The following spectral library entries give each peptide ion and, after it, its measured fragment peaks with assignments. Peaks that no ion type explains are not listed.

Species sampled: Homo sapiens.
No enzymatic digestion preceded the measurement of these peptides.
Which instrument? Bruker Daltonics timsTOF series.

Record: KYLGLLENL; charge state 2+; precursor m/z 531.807
284.191[71] internal LGL, 377.246[55] a3, 397.275[92] internal LGLL, 405.244[123] b3, 413.237[41] internal GLLE, 462.264[111] b4, 471.252[63] y4-NH3, 547.355[325] a5, 558.323[79] b5-NH3, 575.351[999] b5,
640.355[90] y6-H2O, 660.448[235] a6, 688.433[877] b6, 789.472[105] a7, 817.478[575] b7, 914.498[174] b8-NH3, 931.521[236] b8
ID confidence: 99%

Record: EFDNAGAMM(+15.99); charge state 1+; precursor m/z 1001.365
297.090[264] y2, 489.161[143] b4-NH3, 496.193[102] y5, 559.204[130] b5-H2O, 560.200[455] b5-NH3, 577.225[314] b5, 616.229[427] b6-H2O, 634.243[361] b6, 687.271[235] b7-H2O, 688.259[999] b7-NH3,
705.277[401] b7, 725.245[108] y7, 818.305[155] b8-H2O, 836.328[350] b8, 983.374[413] parent-H2O, 984.322[370] parent-NH3
ID confidence: 85%
Close rivals: EFDNAGAM(+15.99)M (10%)

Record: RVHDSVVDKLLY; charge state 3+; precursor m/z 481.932
254.634[191] b4^2, 289.146[186] b5-H2O^2, 393.236[209] b3, 397.210[122] b7^2, 456.277[252] internal VDKL, 508.259[289] b4, 518.772[253] b9^2, 566.311[275] b10-H2O^2, 575.317[460] b10^2, 595.290[999] b5,
651.356[394] y5, 666.360[513] a6, 694.359[810] b6, 750.441[667] y6, 776.412[85] b7-NH3, 793.427[321] b7, 849.499[94] y7, 908.451[982] b8, 1036.550[131] b9
ID confidence: 99%

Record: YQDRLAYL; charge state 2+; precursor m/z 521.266
563.251[218] b4, 635.378[78] y5, 648.344[223] a5, 676.337[180] b5, 719.379[388] a6, 730.344[152] b6-NH3, 747.373[999] b6, 750.407[726] y6, 861.445[338] y7-NH3, 878.462[526] y7,
882.439[305] a7, 893.400[53] b7-NH3, 910.432[482] b7
ID confidence: 99%